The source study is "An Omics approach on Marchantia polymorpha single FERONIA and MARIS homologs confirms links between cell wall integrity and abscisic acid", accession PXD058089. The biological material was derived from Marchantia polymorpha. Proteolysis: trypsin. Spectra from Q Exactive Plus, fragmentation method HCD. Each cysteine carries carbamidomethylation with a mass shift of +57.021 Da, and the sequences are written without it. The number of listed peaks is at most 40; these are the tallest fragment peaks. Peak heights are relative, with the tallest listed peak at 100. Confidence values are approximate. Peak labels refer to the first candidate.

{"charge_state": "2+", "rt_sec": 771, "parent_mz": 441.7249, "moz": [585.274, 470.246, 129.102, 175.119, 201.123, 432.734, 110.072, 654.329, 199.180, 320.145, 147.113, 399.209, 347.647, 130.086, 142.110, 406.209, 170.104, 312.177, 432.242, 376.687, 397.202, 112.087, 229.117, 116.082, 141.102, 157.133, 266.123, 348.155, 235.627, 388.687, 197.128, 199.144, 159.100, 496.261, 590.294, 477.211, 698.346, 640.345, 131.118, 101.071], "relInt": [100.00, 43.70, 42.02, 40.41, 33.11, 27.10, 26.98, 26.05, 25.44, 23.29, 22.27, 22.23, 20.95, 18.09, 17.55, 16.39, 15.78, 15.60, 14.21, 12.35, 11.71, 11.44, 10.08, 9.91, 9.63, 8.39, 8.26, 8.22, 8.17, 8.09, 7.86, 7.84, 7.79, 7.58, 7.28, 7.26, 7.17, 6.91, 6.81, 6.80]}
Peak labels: 175.119 (y1) | 312.177 (y2) | 496.261 (y4) | 654.329 (y6) | 229.117 (b2) | 201.123 (a2) | 110.072 (imm. H) | 112.087 (imm. R-NH3)
Possible identities:
* DLSASPHR (confidence 90%)
Modifications: none | Monoisotopic mass: 881.4355 Da | Precursor error: -0.3 ppm | Bonds covered: 4 of 7 | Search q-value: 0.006 | Protein match: Dynamin-type G domain-containing protein (AXG93_1633s1050, A0A176VUA7) | Protein positions: 172-179 | Precursor neutral mass: 881.435 Da